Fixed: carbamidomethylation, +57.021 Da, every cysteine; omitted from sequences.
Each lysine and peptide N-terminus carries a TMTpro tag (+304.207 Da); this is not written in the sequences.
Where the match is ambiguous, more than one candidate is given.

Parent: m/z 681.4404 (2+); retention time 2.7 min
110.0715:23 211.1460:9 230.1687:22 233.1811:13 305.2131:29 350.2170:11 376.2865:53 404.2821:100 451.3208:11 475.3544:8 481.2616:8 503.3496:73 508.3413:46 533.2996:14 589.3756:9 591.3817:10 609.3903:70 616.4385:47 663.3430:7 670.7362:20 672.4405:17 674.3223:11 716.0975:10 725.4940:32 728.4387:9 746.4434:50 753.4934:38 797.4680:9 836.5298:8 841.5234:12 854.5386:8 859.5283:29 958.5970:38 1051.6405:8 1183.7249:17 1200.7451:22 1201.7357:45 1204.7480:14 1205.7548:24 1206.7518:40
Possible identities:
#1 VVLHTGK (99%)
Matched intensity: 70%
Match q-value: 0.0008
Protein: Huntingtin-interacting protein 1-related protein (HIP1R, O75146)
Protein positions: 893-899
Species: Homo sapiens
What each peak is:
* 451.3208 = y1
* 508.3413 = y2
* 609.3903 = y3
* 746.4434 = y4
* 859.5283 = y5
* 958.5970 = y6
* 404.2821 = b1
* 503.3496 = b2
* 616.4385 = b3
* 753.4934 = b4
* 854.5386 = b5
* 591.3817 = y3-H2O
* 728.4387 = y4-H2O
* 841.5234 = y5-H2O
* 836.5298 = b5-H2O
* 376.2865 = a1
* 475.3544 = a2
* 725.4940 = a4
* 672.4405 = parent-H2O++
* 350.2170 = int(VLH)
* 110.0715 = imm H
* 305.2131 = cleaved tag

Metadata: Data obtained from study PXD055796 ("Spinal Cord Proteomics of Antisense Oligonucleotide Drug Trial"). Origin (species): Homo sapiens. Protein digestion was performed with trypsin. Peptides were fragmented with HCD and the spectra were recorded on Orbitrap Astral.